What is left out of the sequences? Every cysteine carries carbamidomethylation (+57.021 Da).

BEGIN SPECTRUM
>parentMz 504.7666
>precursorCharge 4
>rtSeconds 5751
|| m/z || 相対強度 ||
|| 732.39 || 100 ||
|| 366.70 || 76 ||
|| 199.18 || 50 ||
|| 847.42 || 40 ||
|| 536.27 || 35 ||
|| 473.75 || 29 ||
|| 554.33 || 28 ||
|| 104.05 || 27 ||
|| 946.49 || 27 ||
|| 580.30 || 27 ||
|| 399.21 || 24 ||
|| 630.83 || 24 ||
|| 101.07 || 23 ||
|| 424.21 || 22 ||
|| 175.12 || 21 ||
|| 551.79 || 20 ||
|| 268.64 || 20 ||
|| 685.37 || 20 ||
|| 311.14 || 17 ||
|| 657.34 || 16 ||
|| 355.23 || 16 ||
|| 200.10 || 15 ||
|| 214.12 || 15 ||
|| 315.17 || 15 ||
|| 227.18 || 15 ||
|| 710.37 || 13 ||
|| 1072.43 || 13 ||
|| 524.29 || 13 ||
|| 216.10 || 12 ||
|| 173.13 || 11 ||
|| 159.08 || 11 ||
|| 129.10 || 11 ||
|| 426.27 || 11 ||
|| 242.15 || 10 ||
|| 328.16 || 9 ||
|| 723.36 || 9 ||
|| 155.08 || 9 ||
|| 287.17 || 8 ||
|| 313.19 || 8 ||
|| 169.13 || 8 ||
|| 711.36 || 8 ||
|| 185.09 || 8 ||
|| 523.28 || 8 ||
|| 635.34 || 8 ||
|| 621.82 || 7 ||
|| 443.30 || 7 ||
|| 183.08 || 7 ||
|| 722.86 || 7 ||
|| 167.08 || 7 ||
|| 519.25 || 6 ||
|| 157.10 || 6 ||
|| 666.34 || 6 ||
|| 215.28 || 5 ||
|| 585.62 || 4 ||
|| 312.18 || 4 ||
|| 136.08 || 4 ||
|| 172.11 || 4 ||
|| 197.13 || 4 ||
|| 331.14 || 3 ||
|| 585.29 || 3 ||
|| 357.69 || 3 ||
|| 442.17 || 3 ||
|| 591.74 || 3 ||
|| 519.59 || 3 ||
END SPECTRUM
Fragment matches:
m/z 175.12: y1 +R
m/z 312.18: y2 +H
m/z 399.21: y3 +S
m/z 536.27: y4 +H
m/z 268.64: y4 2+
m/z 635.34: y5 +V
m/z 732.39: y6 +P
m/z 366.70: y6 2+
m/z 847.42: y7 +D
m/z 424.21: y7 2+
m/z 946.49: y8 +V
m/z 473.75: y8 2+
m/z 523.28: y9 2+ +V
m/z 551.79: y10 2+ +G
m/z 580.30: y11 2+ +G
m/z 630.83: y12 2+ +T
m/z 666.34: y13 2+ +A
m/z 227.18: b2 +LL
m/z 355.23: b3 +Q
m/z 426.27: b4 +A
m/z 554.33: b5 +Q
m/z 685.37: b6 +M
m/z 519.25: y4-NH3
m/z 357.69: y6-H2O 2+
m/z 621.82: y12-H2O 2+
m/z 657.34: y13-H2O 2+
m/z 722.86: y14-H2O 2+
m/z 199.18: a2
m/z 129.10: GV-CO internal
m/z 157.10: GV internal
m/z 159.08: TG internal
m/z 169.13: PV-CO internal
m/z 172.11: QA-CO internal
m/z 197.13: PV internal
m/z 200.10: QA internal
m/z 214.12: GGV internal
m/z 216.10: TGG internal
m/z 242.15: LQ internal
m/z 313.19: LQA internal
m/z 315.17: TGGV internal
m/z 328.16: QAQ internal
m/z 331.14: AQM internal
m/z 101.07: imm(Q)
m/z 104.05: imm(M)
m/z 723.36: y14-H2O 2+ isotope
Possible identities: {"LLQAQMATGGVVDPVHSHR": "99%"}
Chemical formula: C86H142N28O26S | Calculated mass: 2015.0371 Da | Precursor mass error: +0.1 ppm | Explained intensity: 85% | Bonds covered: 17 of 18 | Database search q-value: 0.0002 | Residues whose order the peaks leave open: none

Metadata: Sample conditions: organism: Gallus gallus; fraction: high-pH fraction 7. Enzyme: trypsin. Instrument: Q Exactive (fragmentation by HCD).